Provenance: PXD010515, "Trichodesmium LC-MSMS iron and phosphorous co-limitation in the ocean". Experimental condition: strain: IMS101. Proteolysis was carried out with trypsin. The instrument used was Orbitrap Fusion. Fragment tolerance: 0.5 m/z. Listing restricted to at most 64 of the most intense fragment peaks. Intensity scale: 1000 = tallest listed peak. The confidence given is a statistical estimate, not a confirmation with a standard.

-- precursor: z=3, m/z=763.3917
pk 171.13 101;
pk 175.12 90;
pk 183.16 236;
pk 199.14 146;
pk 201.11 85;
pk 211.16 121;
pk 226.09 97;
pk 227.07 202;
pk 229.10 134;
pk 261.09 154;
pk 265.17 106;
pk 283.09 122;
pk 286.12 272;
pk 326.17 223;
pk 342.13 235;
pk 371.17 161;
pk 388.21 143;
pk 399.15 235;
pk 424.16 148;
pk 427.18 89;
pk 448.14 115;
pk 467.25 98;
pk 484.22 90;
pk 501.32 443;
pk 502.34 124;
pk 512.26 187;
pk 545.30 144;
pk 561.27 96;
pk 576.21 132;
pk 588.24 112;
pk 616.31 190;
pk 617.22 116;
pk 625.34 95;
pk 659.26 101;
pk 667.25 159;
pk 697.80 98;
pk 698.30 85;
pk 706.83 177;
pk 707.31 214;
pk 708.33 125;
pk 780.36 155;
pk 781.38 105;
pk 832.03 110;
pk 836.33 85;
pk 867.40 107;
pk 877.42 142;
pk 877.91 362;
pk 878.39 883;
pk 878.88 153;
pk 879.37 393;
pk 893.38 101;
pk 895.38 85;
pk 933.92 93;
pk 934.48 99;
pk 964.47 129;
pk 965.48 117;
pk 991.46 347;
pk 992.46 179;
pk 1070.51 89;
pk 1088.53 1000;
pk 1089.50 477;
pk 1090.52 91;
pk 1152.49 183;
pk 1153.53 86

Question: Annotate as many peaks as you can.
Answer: {"y1 +R": 175.12, "y4 +AAA": 388.21, "y5 +L": 501.32, "y6 +D": 616.31, "y8 +DF": 878.39, "y9 +L": 991.46, "y10 +P": 1088.53, "b2 +LG": 171.13, "b3 +D": 286.12, "b4 +I": 399.15, "b5 +L": 512.26, "b6 +L": 625.34, "y2-NH3": 229.10, "y4-NH3 or a4": 371.17, "y5 M+1": 502.34, "y9 M+1": 992.46, "y10 M+1": 1089.50}

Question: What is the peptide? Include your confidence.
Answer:
#1 LGDILLM(ox)ENGQPLDFDLAAAR - 0.99